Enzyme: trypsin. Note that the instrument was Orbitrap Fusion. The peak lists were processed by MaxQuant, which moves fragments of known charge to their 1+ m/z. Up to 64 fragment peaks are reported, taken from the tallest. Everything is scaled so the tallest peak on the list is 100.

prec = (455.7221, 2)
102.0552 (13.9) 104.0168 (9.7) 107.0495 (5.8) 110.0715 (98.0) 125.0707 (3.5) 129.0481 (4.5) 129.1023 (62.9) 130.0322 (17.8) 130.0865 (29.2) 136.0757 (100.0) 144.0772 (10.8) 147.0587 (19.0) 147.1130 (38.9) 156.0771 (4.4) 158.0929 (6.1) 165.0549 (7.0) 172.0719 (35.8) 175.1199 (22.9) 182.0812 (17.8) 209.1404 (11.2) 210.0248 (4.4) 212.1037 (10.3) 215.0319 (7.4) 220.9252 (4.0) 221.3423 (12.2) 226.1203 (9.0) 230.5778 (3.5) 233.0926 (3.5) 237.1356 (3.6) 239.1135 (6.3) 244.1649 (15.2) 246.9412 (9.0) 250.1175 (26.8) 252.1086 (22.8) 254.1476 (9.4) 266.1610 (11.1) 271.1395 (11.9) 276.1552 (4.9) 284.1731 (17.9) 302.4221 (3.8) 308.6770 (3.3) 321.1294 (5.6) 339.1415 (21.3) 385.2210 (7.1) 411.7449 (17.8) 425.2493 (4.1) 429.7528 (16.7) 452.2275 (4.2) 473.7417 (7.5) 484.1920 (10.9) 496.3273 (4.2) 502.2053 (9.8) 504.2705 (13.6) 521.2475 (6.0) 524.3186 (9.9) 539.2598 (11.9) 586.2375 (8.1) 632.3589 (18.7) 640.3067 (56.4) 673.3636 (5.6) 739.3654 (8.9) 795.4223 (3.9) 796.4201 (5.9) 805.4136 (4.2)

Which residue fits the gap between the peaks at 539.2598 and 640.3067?
Subtraction gives 101.0469, which matches the residue mass of threonine (T) (101.0477).

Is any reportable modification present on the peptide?
None.

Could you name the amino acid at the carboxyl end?
Arginine (R)

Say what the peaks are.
{"y1": 175.12, "y3": 452.23, "y4": 539.26, "y5": 640.31, "y6": 739.37, "b2": 172.07, "b3": 271.14, "y1-NH3": 158.09, "y4-H2O": 521.25, "a2": 144.08, "immonium Y": 136.08}

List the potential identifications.
NGVTSNYR
Assignment confidence: very strong, 98%

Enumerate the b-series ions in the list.
b2 and b3.

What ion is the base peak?
m/z 136.0757 is labelled immonium Y, which refers to the immonium ion of tyrosine.